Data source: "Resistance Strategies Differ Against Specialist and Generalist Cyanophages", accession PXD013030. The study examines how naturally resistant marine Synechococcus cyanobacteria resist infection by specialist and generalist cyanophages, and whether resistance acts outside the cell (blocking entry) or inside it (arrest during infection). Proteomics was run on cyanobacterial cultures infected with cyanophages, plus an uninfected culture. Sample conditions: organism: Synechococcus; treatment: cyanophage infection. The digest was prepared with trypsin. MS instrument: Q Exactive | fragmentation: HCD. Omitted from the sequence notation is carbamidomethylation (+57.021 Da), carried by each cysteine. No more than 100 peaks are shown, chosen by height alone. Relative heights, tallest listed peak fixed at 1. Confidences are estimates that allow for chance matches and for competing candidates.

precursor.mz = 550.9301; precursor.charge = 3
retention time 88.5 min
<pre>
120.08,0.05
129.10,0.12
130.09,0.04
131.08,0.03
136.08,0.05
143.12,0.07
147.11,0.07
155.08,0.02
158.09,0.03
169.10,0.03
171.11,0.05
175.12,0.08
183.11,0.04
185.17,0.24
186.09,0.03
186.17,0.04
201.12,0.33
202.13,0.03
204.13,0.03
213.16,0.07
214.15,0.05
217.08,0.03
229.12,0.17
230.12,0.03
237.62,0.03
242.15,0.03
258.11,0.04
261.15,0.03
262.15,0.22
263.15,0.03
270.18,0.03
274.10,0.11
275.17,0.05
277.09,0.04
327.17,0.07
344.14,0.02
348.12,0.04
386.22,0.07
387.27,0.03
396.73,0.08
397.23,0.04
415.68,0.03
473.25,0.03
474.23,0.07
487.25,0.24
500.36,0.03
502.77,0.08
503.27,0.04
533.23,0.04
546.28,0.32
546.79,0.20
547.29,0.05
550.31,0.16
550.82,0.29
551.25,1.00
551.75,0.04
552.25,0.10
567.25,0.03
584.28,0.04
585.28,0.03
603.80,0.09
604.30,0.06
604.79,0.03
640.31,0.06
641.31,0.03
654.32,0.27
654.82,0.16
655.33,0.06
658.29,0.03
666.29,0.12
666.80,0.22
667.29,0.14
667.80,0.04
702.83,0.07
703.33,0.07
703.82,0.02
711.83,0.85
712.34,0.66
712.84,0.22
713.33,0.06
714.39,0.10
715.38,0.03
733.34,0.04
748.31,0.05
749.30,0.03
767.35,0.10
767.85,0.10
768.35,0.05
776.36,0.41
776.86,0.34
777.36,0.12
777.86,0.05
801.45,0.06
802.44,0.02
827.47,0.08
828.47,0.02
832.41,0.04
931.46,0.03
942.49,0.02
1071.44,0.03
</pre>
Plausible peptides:
- VEDTDSPDRFAVSGR	very strong
PTMs: none; Precursor mass error: +2.4 ppm; Intensity explained: 52%; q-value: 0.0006
Assignments: {"120.08": "Imm-F", "143.12": "internal AV-CO", "158.09": "y1-NH3", "171.11": "internal AV", "175.12": "y1", "201.12": "a2", "202.13": "a2 13C", "217.08": "internal DT", "229.12": "b2", "344.14": "b3", "396.73": "y7(2+)", "397.23": "y7(2+) 13C", "502.77": "y9(2+)", "503.27": "y9(2+) 13C", "546.28": "y10(2+)", "546.79": "y10(2+) 13C", "547.29": "y10(2+) 13C2", "603.80": "y11(2+)", "604.30": "y11(2+) 13C", "654.32": "y12(2+)", "654.82": "y12(2+) 13C", "655.33": "y12(2+) 13C2", "702.83": "y13-H2O(2+)", "703.33": "y13-H2O(2+) 13C", "711.83": "y13(2+)", "712.34": "y13(2+) 13C", "712.84": "y13(2+) 13C2", "713.33": "y13(2+) 13C3", "767.35": "y14-H2O(2+)", "767.85": "y14-H2O(2+) 13C", "768.35": "y14-H2O(2+) 13C2", "776.36": "y14(2+)", "776.86": "y14(2+) 13C", "777.36": "y14(2+) 13C2", "777.86": "y14(2+) 13C3"}